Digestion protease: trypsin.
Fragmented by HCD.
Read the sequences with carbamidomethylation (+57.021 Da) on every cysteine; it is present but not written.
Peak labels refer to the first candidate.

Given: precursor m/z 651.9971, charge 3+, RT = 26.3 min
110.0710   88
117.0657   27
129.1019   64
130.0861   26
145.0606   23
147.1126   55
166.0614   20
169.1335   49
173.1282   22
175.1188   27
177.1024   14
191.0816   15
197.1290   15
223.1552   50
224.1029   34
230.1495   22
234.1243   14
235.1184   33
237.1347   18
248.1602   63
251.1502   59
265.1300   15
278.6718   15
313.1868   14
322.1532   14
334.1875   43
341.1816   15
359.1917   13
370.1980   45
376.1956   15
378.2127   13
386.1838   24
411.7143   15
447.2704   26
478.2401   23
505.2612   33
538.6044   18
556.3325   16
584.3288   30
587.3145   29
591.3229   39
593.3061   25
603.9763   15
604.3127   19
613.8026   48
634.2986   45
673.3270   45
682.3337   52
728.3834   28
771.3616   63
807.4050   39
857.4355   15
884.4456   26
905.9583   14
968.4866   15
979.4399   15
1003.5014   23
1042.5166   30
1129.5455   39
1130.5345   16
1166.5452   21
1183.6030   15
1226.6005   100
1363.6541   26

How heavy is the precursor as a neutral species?
That works out to 1952.969 Da: (m/z − 1.00728) × 3.

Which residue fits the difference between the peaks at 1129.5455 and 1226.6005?
The peaks are 97.0550 apart, matching proline (P) with residue mass 97.0528.

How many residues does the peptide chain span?
18 amino acid residues.

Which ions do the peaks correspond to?
147.11 is y1 +K, 248.16 is y2 +T, 505.26 is y4 +QE, 634.30 is y5 +E, 771.36 is y6 +H, 386.18 is y6^2, 884.45 is y7 +L, 1042.52 is y9 +SA, 1129.55 is y10 +S, 1226.60 is y11 +P, 613.80 is y11^2, 1363.65 is y12 +H, 682.33 is y12^2, 807.41 is y14^2 +HI, 603.98 is y16^3 +PV, 145.06 is b2 +GS, 341.18 is b4 +PV, 478.24 is b5 +H, 591.32 is b6 +I, 728.38 is b7 +H, 129.10 is y1-H2O, 130.09 is y1-NH3, 230.15 is y2-H2O, 359.19 is y3-H2O, 673.33 is y12-H2O^2, 224.10 is b3-H2O, 117.07 is a2, 313.19 is a4, 169.13 is PV-CO internal, 197.13 is PV internal, 223.16 is HI-CO internal, 235.12 is HP internal, 237.13 is VH internal, 251.15 is HI internal, 322.15 is HPS internal, 334.19 is PVH internal, 447.27 is PVHI internal, 584.33 is PVHIH internal, 593.31 is PSSALH internal, 110.07 is H immonium, 604.31 is y16^3 isotope

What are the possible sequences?
* GSPVHIHPSSALHEQETK (prob. 99%)